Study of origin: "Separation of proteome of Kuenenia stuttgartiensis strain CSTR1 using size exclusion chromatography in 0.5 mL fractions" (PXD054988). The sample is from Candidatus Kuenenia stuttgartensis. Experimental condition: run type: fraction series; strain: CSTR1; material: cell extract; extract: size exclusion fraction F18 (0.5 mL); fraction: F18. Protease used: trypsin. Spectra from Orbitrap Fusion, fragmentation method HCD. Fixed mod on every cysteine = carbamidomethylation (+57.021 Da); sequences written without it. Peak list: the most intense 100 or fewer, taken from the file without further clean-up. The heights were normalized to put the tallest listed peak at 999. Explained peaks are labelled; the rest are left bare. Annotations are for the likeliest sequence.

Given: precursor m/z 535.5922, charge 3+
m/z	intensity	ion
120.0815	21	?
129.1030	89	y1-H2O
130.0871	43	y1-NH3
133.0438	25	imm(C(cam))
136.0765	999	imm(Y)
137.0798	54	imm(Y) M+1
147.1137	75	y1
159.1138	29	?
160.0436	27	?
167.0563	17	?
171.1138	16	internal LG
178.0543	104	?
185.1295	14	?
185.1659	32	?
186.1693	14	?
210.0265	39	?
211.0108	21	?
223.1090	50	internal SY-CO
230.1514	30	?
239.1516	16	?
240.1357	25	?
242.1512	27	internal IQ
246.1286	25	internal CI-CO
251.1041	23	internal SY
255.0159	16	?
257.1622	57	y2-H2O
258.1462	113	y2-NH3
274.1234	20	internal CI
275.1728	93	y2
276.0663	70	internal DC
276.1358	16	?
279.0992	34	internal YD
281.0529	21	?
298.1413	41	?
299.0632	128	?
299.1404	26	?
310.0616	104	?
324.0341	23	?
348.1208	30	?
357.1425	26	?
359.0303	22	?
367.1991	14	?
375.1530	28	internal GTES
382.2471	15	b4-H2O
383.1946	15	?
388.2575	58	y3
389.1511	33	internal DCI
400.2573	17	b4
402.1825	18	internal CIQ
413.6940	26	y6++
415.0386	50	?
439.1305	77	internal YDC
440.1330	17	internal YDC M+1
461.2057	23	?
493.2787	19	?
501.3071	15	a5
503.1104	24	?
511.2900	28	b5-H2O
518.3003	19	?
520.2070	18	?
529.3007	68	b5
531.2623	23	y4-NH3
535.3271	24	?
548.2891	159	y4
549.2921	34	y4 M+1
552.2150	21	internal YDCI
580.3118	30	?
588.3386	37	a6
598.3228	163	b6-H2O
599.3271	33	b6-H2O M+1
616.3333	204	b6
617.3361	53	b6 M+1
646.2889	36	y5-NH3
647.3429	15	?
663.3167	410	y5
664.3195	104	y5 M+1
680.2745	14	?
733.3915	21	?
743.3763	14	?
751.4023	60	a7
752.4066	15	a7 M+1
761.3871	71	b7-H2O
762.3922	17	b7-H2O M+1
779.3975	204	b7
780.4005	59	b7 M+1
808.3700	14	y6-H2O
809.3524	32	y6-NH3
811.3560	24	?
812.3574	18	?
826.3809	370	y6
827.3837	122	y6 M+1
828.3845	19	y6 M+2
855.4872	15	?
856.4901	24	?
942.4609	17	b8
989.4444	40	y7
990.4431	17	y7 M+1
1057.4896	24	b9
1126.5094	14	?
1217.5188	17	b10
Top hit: KLGTESYYDCIQK
Estimated probability: 0.99
Modifications: only the fixed ones
Formula: C70H109N17O24S
Precursor error: -0.3 ppm
Observed mass: 1603.755 Da